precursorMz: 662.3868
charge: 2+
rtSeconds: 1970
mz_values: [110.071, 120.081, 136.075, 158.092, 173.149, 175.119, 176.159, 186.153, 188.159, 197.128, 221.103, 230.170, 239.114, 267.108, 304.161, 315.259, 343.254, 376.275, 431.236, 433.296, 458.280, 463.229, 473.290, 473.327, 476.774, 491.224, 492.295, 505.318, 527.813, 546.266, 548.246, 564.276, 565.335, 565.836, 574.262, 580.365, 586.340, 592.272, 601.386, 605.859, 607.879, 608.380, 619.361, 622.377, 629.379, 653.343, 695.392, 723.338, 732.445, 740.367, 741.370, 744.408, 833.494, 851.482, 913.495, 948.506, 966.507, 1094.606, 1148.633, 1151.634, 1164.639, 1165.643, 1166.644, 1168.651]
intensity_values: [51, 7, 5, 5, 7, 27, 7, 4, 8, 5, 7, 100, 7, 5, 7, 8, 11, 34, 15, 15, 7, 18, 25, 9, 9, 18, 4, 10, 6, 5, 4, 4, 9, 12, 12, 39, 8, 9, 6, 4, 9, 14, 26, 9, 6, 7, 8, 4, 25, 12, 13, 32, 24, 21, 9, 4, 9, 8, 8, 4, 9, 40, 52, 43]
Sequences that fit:
#1 K[+229.1629]DGVDFGK[+229.1629]	0.75
#2 [+229.1629]-KDGVDFGK[+229.1629]	0.10
Protein: Fructose-bisphosphate aldolase B (Aldob, Q91Y97) | Protein positions: 140-147 | Species: Mus musculus
Ions assigned, taking the likeliest candidate:
mz,ion
376.275,y1
433.296,y2
580.365,y3
695.392,y4
851.482,y6
966.507,y7
473.290,b2
629.379,b4
744.408,b5
948.506,b7
601.386,a4
120.081,F immonium
230.170,whole tag

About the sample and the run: The sample was taken from Mus musculus. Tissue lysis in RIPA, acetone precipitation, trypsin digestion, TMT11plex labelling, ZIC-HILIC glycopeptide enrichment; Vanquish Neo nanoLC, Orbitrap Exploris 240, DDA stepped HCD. Sample details: strain: C57BL/6N; sex: male and female mixed in TMT set. Proteins were proteolysed with trypsin. Measured on Orbitrap Exploris 240 (HCD).